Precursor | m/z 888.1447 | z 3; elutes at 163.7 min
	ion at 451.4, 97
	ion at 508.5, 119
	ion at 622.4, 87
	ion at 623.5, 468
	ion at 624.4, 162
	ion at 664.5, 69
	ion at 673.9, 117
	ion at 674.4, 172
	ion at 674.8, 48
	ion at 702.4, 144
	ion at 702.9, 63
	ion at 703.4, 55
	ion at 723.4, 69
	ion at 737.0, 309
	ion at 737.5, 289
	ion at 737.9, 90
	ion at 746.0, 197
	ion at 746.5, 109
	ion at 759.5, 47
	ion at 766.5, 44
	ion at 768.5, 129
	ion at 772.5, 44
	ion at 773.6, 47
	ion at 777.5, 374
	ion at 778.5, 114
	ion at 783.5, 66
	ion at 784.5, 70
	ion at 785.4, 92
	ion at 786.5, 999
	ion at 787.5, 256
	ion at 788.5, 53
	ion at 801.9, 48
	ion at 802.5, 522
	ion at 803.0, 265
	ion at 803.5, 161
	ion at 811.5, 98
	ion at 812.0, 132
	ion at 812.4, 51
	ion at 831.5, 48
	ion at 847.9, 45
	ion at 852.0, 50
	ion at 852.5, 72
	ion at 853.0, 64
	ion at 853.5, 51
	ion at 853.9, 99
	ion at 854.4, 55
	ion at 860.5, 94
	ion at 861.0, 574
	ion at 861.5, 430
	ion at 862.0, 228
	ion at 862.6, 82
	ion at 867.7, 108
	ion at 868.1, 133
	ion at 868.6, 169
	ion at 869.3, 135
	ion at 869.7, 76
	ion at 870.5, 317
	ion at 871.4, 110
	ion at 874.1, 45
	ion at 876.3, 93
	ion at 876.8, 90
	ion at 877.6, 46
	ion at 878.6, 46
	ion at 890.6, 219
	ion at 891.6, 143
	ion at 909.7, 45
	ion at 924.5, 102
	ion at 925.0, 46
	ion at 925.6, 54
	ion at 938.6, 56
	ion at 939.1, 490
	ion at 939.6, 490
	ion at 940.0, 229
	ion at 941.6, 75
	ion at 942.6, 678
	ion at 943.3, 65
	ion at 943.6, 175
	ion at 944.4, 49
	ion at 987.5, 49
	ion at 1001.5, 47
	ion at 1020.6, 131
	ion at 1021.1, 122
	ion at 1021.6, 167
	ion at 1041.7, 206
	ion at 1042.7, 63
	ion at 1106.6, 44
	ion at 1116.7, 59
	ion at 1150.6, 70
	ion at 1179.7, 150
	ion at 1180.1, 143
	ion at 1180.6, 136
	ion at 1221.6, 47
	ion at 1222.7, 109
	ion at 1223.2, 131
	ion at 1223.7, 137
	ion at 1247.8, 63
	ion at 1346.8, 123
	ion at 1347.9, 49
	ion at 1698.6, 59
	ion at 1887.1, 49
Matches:
- (itraq8)-DMIILPEMVGSMVGVYN(deam)GK(itraq8) [98%]
Mods: an iTRAQ 8-plex tag on the N-terminus, deamidation on N17 and an iTRAQ 8-plex tag on K19 | Chemical formula: C104[13C]14H196N26[15N]2O34S3 | Calculated monoisotopic mass: 2661.4041 Da | Explained intensity: 50% | Organism: Rattus norvegicus
Matched peaks:
451.4 → y1
508.5 → y2
623.5 → y3
624.4 → y3 13C
664.5 → b3
673.9 → b9^2
702.4 → b10^2
737.0 → b11-H2O^2
746.0 → b11^2
759.5 → b4-H2O
768.5 → y4-H2O
777.5 → b4
778.5 → b4 13C
786.5 → y4
787.5 → y4 13C
802.5 → b12-H2O^2
811.5 → b12^2
852.0 → b13-H2O^2
861.0 → b13^2
890.6 → b5
891.6 → b5 13C
924.5 → y6-H2O
939.1 → b15^2
942.6 → y6
987.5 → b6
1020.6 → b16^2
1041.7 → y7
1042.7 → y7 13C
1106.6 → b18^2
1116.7 → b7
1247.8 → b8
1346.8 → b9
1347.9 → b9 13C

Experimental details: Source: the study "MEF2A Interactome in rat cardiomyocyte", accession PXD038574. Material from Rattus norvegicus was analysed. Experimental condition: strain: Sprague Dawley; material: primary neonatal cardiomyocytes; treatment: anti-Flag immunoprecipitation; medium: DMEM/F12 with 10% fetal bovine serum; mixed conditions: 3 Flag-MEF2A transfected and 3 non-transfected control IPs. Digest: trypsin. Acquisition: CID on Orbitrap Fusion. Fragment tolerance: 0.5 m/z.